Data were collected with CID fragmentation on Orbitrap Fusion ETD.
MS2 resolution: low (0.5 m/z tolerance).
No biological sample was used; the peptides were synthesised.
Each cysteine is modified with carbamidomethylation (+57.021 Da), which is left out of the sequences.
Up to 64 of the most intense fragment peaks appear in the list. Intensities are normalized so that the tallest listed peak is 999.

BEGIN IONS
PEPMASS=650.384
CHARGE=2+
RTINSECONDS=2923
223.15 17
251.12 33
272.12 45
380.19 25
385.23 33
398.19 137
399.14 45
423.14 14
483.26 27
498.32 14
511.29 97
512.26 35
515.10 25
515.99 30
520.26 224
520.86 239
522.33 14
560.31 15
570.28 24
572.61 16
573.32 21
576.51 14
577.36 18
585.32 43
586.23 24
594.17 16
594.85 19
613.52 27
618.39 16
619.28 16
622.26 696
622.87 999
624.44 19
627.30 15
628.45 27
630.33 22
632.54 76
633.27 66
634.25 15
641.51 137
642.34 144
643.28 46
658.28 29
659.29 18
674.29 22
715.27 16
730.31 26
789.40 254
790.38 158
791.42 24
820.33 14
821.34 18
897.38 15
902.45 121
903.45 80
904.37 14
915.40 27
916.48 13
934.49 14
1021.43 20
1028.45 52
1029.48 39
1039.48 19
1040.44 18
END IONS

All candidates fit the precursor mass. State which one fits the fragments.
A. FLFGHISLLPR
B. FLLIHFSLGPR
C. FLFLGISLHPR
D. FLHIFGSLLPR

D.

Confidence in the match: 0.99
Assignments: 789.40 is y(7)+, 520.26 is y(9)++, 790.38 is y(7)+ isotope, 642.34 is y(6)+, 398.19 is b(3)+, 641.51 is precursor-H2O++, 902.45 is y(8)+, 511.29 is b(4)+, 903.45 is y(8)+ isotope, 1028.45 is b(9)+, 643.28 is y(6)+ isotope, 399.14 is b(3)+ isotope, 272.12 is y(2)+, 585.32 is y(5)+, 1029.48 is b(9)+ isotope, 512.26 is b(4)+ isotope, 385.23 is y(3)+, 658.28 is b(5)+, 483.26 is a(4)+, 915.40 is b(8)+, 380.19 is b(3)-H2O+, 630.33 is a(5)+, 498.32 is y(4)+, 916.48 is b(8)+ isotope